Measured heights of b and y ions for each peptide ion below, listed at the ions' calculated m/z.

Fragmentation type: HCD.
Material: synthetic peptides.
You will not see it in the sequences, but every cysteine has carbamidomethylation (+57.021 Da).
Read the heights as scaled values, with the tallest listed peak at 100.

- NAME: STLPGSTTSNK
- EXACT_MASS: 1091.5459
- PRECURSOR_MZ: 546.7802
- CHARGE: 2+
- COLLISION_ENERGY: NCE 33
Product m/z  norm. int. (%)  label
147.113  3.0  y(1)
189.087  14.0  b(2)
261.156  2.1  y(2)
348.188  4.9  y(3)
396.198  57.0  y(8)²⁺
399.224  0.7  b(4)
449.235  4.3  y(4)
452.740  5.1  y(9)²⁺
550.283  4.6  y(5)
637.315  8.5  y(6)
694.337  23.8  y(7)
791.389  100.0  y(8)
904.473  5.5  y(9)

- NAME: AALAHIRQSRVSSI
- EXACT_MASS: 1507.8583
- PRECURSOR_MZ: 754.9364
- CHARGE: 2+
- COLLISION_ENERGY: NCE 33
Product m/z  norm. int. (%)  label
110.071  25.2  imm. H
143.081  14.4  b(2)
219.134  13.6  y(2)
256.166  62.6  b(3)
464.262  54.8  b(5)
552.823  100.0  b(10)²⁺
577.346  35.4  b(6)
591.839  23.1  y(10)²⁺
602.357  17.2  b(11)²⁺
627.357  21.9  y(11)²⁺
645.873  31.8  b(12)²⁺
648.367  18.7  y(6)
689.389  49.2  b(13)²⁺
733.447  28.8  b(7)
776.426  30.1  y(7)

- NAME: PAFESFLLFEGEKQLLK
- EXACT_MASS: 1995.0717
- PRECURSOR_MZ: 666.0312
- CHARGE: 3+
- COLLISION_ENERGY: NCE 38
Product m/z  norm. int. (%)  label
147.113  42.2  y(1)
169.097  100.0  b(2)
187.144  2.1  y(3)²⁺
260.197  22.9  y(2)
316.166  36.1  b(3)
373.281  15.1  y(3)
408.253  6.9  y(7)²⁺
445.208  51.0  b(4)
472.774  2.7  y(8)²⁺
501.340  25.1  y(4)
532.240  35.5  b(5)
546.308  14.7  y(9)²⁺
602.850  5.9  y(10)²⁺
629.434  27.2  y(5)
659.392  3.6  y(11)²⁺
679.309  39.4  b(6)
732.927  2.9  y(12)²⁺
758.477  7.4  y(6)
776.443  3.6  y(13)²⁺
792.393  30.7  b(7)
815.499  56.9  y(7)
905.477  8.8  b(8)
944.541  41.4  y(8)
1052.545  2.7  b(9)
1091.609  60.4  y(9)
1204.694  29.2  y(10)
1317.778  9.5  y(11)
1464.846  2.8  y(12)
1551.878  2.9  y(13)

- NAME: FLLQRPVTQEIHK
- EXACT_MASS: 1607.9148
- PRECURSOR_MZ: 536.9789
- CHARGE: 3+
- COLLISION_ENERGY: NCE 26
Product m/z  norm. int. (%)  label
147.113  2.7  y(1)
261.160  15.4  b(2)
284.172  1.4  y(2)
329.705  1.3  b(5)²⁺
374.244  1.0  b(3)
397.256  0.9  y(3)
526.298  0.9  y(4)
554.317  4.1  y(9)²⁺
618.346  18.5  y(10)²⁺
674.888  100.0  y(11)²⁺
731.430  16.3  y(12)²⁺
755.405  1.6  y(6)
951.526  1.1  y(8)

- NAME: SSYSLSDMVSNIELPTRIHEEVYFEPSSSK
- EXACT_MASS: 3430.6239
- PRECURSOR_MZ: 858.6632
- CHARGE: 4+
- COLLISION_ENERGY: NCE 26
Product m/z  norm. int. (%)  label
147.113  24.4  y(1)
175.071  35.8  b(2)
338.135  32.8  b(3)
425.167  40.9  b(4)
505.262  59.2  y(5)
538.251  13.8  b(5)
625.283  11.8  b(6)
634.304  11.9  y(6)
781.373  24.5  y(7)
792.401  19.6  y(20)³⁺
821.411  66.8  y(21)³⁺
854.420  68.1  y(14)²⁺
854.434  68.1  y(22)³⁺
898.114  23.7  y(23)³⁺
936.457  45.7  y(24)³⁺
944.436  43.7  y(8)
953.471  86.3  y(16)²⁺
965.467  100.0  y(25)³⁺
1003.162  26.9  y(26)³⁺
1010.013  28.8  y(17)²⁺
1074.534  73.6  y(18)²⁺
1086.527  27.1  y(28)³⁺
1131.076  25.4  y(19)²⁺
1231.614  71.3  y(21)²⁺

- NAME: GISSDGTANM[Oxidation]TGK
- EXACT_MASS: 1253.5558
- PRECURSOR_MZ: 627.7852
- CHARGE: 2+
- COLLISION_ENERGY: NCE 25
Product m/z  norm. int. (%)  label
147.113  4.0  y(1)
171.113  63.9  b(2)
204.134  15.4  y(2)
258.145  35.6  b(3)
305.182  16.9  y(3)
345.177  4.1  b(4)
369.676  0.6  y(7)²⁺
398.187  1.1  y(8)²⁺
452.217  10.9  y(4)
455.700  9.1  y(9)²⁺
460.204  18.9  b(5)
499.216  15.9  y(10)²⁺
517.225  2.9  b(6)
542.732  100.0  y(11)²⁺
566.260  29.1  y(5)
599.274  4.4  y(12)²⁺
618.273  5.3  b(7)
637.297  47.6  y(6)
689.310  3.2  b(8)
738.345  22.4  y(7)
795.367  77.2  y(8)
803.353  1.2  b(9)
910.393  51.7  y(9)
950.388  2.3  b(10)
997.425  47.4  y(10)
1051.436  2.4  b(11)
1084.458  92.8  y(11)
1108.458  0.8  b(12)

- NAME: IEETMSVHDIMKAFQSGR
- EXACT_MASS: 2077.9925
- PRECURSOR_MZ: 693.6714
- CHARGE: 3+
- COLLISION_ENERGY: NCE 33
Product m/z  norm. int. (%)  label
175.119  41.0  y(1)
243.134  100.0  b(2)
372.177  11.3  b(3)
594.299  49.9  y(5)
645.325  79.2  y(11)²⁺
665.337  58.8  y(6)
738.375  53.5  y(13)²⁺
793.432  13.0  y(7)
803.895  37.9  y(14)²⁺
854.419  49.6  y(15)²⁺
918.940  53.8  y(16)²⁺
924.472  36.7  y(8)
983.461  69.4  y(17)²⁺
1037.556  33.6  y(9)
1152.583  37.9  y(10)
1289.642  34.8  y(11)